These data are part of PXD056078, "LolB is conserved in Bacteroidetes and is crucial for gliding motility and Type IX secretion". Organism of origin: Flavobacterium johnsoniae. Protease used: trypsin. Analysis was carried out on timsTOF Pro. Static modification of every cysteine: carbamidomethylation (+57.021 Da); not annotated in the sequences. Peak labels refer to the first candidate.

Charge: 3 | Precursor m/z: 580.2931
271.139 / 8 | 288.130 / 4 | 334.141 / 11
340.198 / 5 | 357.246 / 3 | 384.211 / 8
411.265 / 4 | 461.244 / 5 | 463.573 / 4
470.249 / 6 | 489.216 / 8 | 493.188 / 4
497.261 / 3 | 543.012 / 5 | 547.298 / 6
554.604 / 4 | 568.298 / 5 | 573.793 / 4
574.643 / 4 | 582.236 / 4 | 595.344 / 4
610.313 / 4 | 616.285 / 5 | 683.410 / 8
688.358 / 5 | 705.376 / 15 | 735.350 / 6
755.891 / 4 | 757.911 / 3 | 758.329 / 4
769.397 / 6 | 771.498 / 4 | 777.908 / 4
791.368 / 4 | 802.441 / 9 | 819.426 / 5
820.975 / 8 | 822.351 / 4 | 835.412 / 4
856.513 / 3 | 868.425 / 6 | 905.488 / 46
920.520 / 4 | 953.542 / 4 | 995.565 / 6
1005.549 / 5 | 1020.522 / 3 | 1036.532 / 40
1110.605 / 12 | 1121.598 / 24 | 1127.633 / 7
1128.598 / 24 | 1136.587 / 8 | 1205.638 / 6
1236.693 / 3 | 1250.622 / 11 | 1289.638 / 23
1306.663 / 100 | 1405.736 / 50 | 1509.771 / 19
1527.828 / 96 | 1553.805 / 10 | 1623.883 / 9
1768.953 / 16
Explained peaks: 705.376 [y5], 905.488 [y7], 1036.532 [y8], 568.298 [y9 2+], 1306.663 [y11], 1405.736 [y12], 334.141 [b3], 1289.638 [y11-NH3], 271.139 [internal-VGN]
Leading candidate: ADFVGNVMSLCIEKR, high, 90%
Mass error: +1.9 ppm; Share of listed intensity explained: 40%; Bond coverage: 6 of 14; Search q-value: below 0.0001; Organism: Flavobacterium johnsoniae